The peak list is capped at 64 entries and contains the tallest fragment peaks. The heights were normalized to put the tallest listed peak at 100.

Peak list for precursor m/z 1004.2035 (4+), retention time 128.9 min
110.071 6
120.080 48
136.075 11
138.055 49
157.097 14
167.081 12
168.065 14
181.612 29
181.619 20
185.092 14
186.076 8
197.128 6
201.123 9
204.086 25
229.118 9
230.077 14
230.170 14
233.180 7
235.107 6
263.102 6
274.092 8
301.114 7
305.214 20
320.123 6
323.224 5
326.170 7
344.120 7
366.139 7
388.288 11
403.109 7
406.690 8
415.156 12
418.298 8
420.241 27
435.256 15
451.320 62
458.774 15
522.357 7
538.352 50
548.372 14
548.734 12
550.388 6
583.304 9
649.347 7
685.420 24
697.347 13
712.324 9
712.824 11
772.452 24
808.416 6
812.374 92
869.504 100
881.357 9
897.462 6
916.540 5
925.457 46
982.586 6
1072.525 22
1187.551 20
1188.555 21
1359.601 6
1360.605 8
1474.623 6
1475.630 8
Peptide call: [TMTpro]-DYNDLFDGDDMS[Phospho]NAGDFLNDNAVEIPSFSK[TMTpro]
Conf.: secure
Modified residues: a TMTpro tag on the N-terminus, phosphorylation on S12 and a TMTpro tag on K30 | Calculated monoisotopic mass: 4012.7847 Da | Cleavages seen: 15 of 29 | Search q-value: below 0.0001 | Protein's organism: Homo sapiens | Observed mass: 4012.785 Da | Order taken from the database: G8-D9, M11-E24
Annotation: y1 = 451.320 | y2 = 538.352 | y3 = 685.420 | y4 = 772.452 | y5 = 869.504 | y5(2+) = 435.256 | y6 = 982.586 | b1 = 420.241 | b2 = 583.304 | b3 = 697.347 | b4 = 812.374 | b5 = 925.457 | b6 = 1072.525 | b7 = 1187.551 | b9 = 1359.601 | b10 = 1474.623 | a5 = 897.462 | internal-PS-CO = 157.097 | internal-PS-H2O = 167.081 | internal-PS = 185.092 | internal-DL-CO = 201.123 | internal-DL = 229.118 | internal-ND = 230.077 | internal-SF = 235.107 | internal-FD = 263.102 | internal-DNA = 301.114 | internal-FDG = 320.123 | internal-NDN = 344.120 | internal-DGDD = 403.109 | internal-NDNA = 415.156 | imm F = 120.080 | imm Y = 136.075 | cleaved tag = 305.214 | b7 M+1 = 1188.555 | b9 M+1 = 1360.605 | b10 M+1 = 1475.630

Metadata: Sample from Homo sapiens. Urea lysis, reduction/alkylation, LysC/trypsin digestion, TMT16 labelling, pooling, Fe-NTA phosphopeptide enrichment, StageTip desalting; hrMS2 on Orbitrap Eclipse (flow-through fractionated by basic reverse phase for RTS-SPS-MS3). The sample: strain: RPE1; material: cells; tmt mix: wild type and Cdh1 mutant, barasertib and untreated. Cleavage enzyme: trypsin. Data were collected with HCD fragmentation on Orbitrap Eclipse.